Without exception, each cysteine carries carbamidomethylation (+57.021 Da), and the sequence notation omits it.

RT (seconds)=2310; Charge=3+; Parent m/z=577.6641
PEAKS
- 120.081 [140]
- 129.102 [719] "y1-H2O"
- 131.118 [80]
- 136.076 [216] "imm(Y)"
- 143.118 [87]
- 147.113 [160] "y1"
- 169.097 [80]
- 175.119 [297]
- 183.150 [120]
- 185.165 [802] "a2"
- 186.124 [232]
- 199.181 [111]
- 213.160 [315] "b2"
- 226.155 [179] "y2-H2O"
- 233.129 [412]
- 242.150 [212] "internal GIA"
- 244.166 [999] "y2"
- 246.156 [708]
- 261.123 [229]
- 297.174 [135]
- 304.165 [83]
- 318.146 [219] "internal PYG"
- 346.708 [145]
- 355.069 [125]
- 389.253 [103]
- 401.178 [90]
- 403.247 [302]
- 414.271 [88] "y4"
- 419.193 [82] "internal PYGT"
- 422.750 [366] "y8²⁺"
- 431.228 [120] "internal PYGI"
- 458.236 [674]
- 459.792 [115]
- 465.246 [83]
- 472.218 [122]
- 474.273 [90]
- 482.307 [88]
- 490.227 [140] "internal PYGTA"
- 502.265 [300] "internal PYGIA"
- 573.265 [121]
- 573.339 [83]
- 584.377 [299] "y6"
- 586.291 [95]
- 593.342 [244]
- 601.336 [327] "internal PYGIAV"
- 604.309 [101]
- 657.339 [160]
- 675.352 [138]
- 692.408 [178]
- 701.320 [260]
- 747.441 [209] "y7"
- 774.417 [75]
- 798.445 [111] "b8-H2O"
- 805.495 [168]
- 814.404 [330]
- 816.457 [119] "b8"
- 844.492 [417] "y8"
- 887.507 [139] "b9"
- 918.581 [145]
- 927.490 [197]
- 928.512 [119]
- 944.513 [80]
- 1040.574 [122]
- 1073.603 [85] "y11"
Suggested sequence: IVGKPYGTAPYGIAVPK [almost certain, 99%]
Chemical formula: C83H131N19O21
Calculated mass: 1729.9767 Da
Mass error: -3.6 ppm
Matched intensity: 48%
Cleavages seen: 9 of 16
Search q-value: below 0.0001
Protein: Arginine transport protein (ABC superfamily, peri_bind) (FRAAL5986, Q0RD62)
Taxon: Frankia alni
Precursor neutral mass: 1729.970 Da

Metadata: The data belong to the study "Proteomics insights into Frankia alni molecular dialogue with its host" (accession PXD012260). The specimen is from Frankia alni ACN14a. Experimental condition: strain: ACN14a. Protease for the digest: trypsin. Acquired on Q Exactive.